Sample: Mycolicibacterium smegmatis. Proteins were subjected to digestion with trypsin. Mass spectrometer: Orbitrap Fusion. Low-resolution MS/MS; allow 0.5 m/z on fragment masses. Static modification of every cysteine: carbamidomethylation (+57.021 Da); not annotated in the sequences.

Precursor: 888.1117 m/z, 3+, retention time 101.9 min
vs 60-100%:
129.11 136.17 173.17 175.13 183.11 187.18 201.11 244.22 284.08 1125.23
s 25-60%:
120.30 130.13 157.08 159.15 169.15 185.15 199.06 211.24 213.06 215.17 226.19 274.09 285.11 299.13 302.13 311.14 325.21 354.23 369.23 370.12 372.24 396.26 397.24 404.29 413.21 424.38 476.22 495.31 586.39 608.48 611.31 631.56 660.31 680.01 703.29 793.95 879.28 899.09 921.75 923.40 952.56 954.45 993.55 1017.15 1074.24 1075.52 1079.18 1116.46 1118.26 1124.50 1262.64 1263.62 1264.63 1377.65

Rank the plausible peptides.
AETLTNEETEELRNALFDTLQPK
Match confidence: 0.99

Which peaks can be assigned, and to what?
120.30 = F immonium, 129.11 = y1-H2O, 173.17 = a2, 201.11 = b2, 226.19 = y2-H2O, 244.22 = y2, 274.09 = a3, 302.13 = b3, 354.23 = y3-H2O, 372.24 = y3, 586.39 = y5, 952.56 = y16++, 1017.15 = y17++, 1074.24 = y18++, 1124.50 = y19++

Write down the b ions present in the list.
b2 and b3.